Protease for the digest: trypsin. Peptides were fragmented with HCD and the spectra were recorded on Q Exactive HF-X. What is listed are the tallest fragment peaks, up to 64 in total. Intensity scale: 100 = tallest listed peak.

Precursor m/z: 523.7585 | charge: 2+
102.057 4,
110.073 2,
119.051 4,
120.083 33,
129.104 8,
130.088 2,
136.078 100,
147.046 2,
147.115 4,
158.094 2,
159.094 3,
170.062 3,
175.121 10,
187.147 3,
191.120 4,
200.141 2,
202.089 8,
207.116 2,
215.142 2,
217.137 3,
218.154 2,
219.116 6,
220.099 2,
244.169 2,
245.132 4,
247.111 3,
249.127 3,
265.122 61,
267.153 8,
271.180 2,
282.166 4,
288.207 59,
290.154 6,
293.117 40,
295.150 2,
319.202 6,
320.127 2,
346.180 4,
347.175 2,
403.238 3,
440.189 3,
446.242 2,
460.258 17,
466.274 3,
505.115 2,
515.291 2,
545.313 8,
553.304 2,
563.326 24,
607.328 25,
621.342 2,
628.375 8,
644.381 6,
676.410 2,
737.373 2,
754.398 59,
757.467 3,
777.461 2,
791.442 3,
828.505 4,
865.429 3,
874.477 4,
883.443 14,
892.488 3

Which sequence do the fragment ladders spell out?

Precursor record: m/z 523.7585 | charge 2+ | neutral mass 1045.502 Da.

y ladder, starting at 19.018 for water plus a proton, read from the C-terminus:
y1 175.121: +156.103 = R
y2 288.207: +113.086 = L/I
y3 403.238: +115.031 = D
y4 460.258: +57.020 = G
y5 607.328: +147.070 = F
y6 754.398: +147.070 = F
y7 883.443: +129.045 = E
Spacing between the final y ion and MH+: 163.07 = Y

b ladder from the N-terminus, baseline proton = 1.007:
b2 293.117: +292.110 = possibly E + Y (order not shown)
b3 440.189: +147.072 = F

Sequence matched: YEFFGDLR (theoretical mass 1045.487 Da). Caveat: nothing in these steps tells L from I.

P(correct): 99%
Peak identities: 136.078 -> imm Y, 265.122 -> a2, 288.207 -> y2, 754.398 -> y6, 293.117 -> b2, 120.083 -> imm F, 607.328 -> y5, 460.258 -> y4, 883.443 -> y7, 175.121 -> y1, 267.153 -> int. FF-CO, 102.057 -> imm E, 440.189 -> b3, 865.429 -> y7-H2O, 403.238 -> y3, 271.180 -> y2-NH3, 295.150 -> int. FF, 158.094 -> y1-NH3, 737.373 -> y6-NH3, 320.127 -> int. FGD
Probably mixed in: KLTDGLYTIPFTAK, 3+, precursor 523.30. Ions: 147.115 -> y1, 218.154 -> y2, 319.202 -> y3, 466.274 -> y4, 515.291 -> b5, 563.326 -> y5, 628.375 -> b6, 676.410 -> y6, 777.461 -> y7, 791.442 -> b7, 892.488 -> b8